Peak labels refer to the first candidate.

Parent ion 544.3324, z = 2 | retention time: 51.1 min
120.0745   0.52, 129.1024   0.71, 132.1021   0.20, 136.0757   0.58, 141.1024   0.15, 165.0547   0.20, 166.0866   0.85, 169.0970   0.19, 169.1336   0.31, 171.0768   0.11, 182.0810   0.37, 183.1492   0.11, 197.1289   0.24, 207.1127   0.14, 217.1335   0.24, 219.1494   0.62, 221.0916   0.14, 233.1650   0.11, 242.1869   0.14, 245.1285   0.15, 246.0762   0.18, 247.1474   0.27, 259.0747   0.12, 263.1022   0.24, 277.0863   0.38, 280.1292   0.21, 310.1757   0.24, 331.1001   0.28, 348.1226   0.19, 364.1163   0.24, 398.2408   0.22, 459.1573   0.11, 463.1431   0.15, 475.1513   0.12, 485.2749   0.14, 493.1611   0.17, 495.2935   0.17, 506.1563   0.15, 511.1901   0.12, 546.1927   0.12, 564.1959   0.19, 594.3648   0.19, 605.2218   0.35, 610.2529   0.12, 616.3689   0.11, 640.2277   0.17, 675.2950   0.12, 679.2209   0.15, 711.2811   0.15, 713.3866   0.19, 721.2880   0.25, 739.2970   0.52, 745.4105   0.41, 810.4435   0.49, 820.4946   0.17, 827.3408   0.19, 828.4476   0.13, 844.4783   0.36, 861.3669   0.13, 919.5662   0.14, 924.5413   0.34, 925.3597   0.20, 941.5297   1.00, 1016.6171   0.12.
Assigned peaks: 182.0810 is y(1), 310.1757 is y(2), 820.4946 is y(7), 919.5662 is y(8), 1016.6171 is y(9), 169.0970 is b(2), 495.2935 is b(5), 141.1024 is a(2), 136.0757 is imm. Y
Interpretation: APVNIAVIKY
Estimated probability: 0.90
Mods: none; Chemical formula: C52H86N12O13; Matched intensity: 13%; From protein: Diphosphomevalonate decarboxylase (MVD, P53602); Protein's organism: Homo sapiens

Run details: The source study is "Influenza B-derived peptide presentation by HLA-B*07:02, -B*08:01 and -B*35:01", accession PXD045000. Sampled organism(s): Homo sapiens. The sample: strain: C1R.B*35:01; material: B-lymphoblastoid cells; genotype: transfected with HLA-B*35:01; treatment: uninfected; extract: HLA class I peptides immunopurified with W6/32 antibody; fraction: pool 2. The peptides were analyzed without enzymatic digestion. Analysis was carried out on Q Exactive.